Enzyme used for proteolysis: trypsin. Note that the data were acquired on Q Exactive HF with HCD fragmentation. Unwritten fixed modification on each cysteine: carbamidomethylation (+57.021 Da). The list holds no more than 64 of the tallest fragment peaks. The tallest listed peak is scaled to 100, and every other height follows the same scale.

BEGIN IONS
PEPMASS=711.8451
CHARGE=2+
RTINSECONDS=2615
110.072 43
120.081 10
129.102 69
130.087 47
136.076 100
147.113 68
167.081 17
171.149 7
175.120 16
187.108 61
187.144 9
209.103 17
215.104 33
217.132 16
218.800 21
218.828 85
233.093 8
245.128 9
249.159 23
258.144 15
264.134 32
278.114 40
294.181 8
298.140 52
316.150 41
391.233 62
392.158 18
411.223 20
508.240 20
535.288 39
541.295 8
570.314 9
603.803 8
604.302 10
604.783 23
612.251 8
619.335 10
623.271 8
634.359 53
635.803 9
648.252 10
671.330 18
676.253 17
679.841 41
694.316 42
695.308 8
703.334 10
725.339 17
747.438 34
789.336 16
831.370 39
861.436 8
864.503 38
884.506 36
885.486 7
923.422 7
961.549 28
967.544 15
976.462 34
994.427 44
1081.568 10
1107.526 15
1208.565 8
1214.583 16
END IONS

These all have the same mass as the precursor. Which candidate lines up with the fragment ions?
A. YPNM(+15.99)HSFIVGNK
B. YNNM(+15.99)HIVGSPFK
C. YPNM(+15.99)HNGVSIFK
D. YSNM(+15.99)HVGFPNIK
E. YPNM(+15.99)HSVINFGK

Final answer: B, YNNM(+15.99)HIVGSPFK.

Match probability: 99%
Fragment matches: 147.11: y(1), 294.18: y(2), 391.23: y(3), 535.29: y(5), 634.36: y(6), 747.44: y(7), 884.51: y(8), 278.11: b(2), 392.16: b(3), 676.25: b(5), 789.34: b(6), 129.10: y(1)-H2O, 130.09: y(1)-NH3, 967.54: y(9)-CH4SO, 612.25: b(5)-CH4SO, 725.34: b(6)-CH4SO, 703.33: prec-NH3^2+, 110.07: Imm-H, 120.08: Imm-F, 136.08: Imm-Y
Looks chimeric with: DVTIYHADTMEK (2+, m/z 711.83): 215.10: b(2), 316.15: b(3), 623.27: y(5), 831.37: y(7), 994.43: y(8), 1208.57: y(10)